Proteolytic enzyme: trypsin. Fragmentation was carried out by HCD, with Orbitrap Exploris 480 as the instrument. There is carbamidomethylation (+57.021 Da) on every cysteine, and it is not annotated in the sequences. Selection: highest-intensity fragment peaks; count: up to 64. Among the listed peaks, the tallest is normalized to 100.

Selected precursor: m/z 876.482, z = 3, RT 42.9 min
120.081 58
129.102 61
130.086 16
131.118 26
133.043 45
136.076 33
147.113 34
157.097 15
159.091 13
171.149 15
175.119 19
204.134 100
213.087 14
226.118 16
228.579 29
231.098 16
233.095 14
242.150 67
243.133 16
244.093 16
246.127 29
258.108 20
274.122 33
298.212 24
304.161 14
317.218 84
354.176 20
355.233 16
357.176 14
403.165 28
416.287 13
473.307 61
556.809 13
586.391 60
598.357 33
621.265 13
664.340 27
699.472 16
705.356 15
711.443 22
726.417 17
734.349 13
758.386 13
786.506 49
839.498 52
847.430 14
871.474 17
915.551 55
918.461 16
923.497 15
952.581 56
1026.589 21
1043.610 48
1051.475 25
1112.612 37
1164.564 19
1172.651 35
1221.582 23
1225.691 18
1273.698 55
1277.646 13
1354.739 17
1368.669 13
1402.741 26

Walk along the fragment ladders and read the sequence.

Precursor neutral mass is 2626.424 Da (m/z 876.482, charge state 3+).

Reading the y ions from the C-terminus, with water plus a proton (19.018) as the start:
y1 147.113: +128.095 = K
y2 204.134: +57.021 = G
y3 317.218: +113.084 = L/I
y4 416.287: +99.069 = V
y5 473.307: +57.020 = G
y6 586.391: +113.084 = L/I
y7 699.472: +113.081 = L/I
y8 786.506: +87.034 = S
y9 915.551: +129.045 = E
y10 1043.610: +128.059 = Q
y11 1172.651: +129.041 = E
y12 1273.698: +101.047 = T
y13 1402.741: +129.043 = E
The whole peptide (MH+) lies 1224.69 above the last y ion, matching a gap, not read here

The b-ion series, read from the N-terminus, with a start of 1.007 (one proton):
b2 242.150: +241.143 = perhaps L/I + Q (order unknown)
b3 355.233: +113.083 = L/I
b5 598.357: +243.124 = perhaps D + K, or R + S (order unknown)
b6 726.417: +128.060 = Q
b7 839.498: +113.081 = L/I
b8 952.581: +113.083 = L/I
b9 1112.612: +160.031 = C(+57.02)
b10 1225.691: +113.079 = L/I
b11 1354.739: +129.048 = E

What the steps support is <241.143>L<243.124>QLLCLETEQESLLGVLGK; they leave the rest open. I and L are not distinguished.

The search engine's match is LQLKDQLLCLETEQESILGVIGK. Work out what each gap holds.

- LQ: calculated 241.143, observed 241.143
- KD: calculated 243.122, observed 243.124
Its calculated mass is 2626.425 Da, and the precursor gives 2626.424.

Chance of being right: 0.99
What each peak is: {"y2": 204.134, "y3": 317.218, "b2": 242.150, "y1-H2O": 129.102, "y5": 473.307, "y6": 586.391, "b8": 952.581, "y9": 915.551, "y12": 1273.698, "b7": 839.498, "y8": 786.506, "y10": 1043.610, "immonium C(cam)": 133.043, "b9": 1112.612, "y11": 1172.651, "y1": 147.113, "b5": 598.357, "int LC": 274.122, "int LC-CO": 246.127, "int CLE": 403.165, "y13": 1402.741, "y10-NH3": 1026.589, "int EQ": 258.108, "b10": 1225.691, "b11": 1354.739, "b6": 726.417, "int ET": 231.098, "y7": 699.472, "int DQ": 244.093, "b3": 355.233, "int LE": 243.133, "y1-NH3": 130.086, "int GV": 157.097, "int DQL": 357.176, "int ET-H2O": 213.087, "b9²⁺": 556.809, "y4": 416.287}